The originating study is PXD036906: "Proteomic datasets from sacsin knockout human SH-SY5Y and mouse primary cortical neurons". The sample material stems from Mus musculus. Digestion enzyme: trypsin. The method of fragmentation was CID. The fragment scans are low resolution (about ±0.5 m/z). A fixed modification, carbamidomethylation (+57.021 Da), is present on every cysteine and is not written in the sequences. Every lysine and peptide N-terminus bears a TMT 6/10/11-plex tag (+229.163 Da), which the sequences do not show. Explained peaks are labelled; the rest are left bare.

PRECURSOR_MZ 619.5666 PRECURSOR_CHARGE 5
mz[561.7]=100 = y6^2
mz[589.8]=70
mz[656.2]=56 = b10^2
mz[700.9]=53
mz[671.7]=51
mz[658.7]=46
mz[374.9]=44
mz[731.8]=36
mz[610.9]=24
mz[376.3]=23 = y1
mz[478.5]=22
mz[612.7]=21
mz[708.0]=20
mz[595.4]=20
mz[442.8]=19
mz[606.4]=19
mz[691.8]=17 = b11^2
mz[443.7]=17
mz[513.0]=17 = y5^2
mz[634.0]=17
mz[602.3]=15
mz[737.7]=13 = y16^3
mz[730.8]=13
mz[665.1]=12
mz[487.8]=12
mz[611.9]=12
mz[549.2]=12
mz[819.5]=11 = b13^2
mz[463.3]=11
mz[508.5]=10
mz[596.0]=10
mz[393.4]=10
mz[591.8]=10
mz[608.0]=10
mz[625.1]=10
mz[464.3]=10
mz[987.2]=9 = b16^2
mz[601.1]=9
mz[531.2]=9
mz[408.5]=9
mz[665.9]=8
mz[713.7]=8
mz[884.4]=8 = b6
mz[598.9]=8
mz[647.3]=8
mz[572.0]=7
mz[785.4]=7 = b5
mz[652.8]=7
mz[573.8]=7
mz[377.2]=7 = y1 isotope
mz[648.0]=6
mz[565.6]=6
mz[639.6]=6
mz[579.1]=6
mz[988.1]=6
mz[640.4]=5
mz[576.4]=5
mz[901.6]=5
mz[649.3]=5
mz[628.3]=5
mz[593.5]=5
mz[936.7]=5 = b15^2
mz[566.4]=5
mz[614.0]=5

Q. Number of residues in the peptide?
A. Length: 22 residues.

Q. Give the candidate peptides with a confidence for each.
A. INSQLVAQQVAQQYATPPPPKK (confidence 0.99)

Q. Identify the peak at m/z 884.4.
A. That peak, m/z 884.4, is b6: the first 6 residues (INSQLV), charge 1+.

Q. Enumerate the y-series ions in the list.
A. y1, y5, y6 and y16.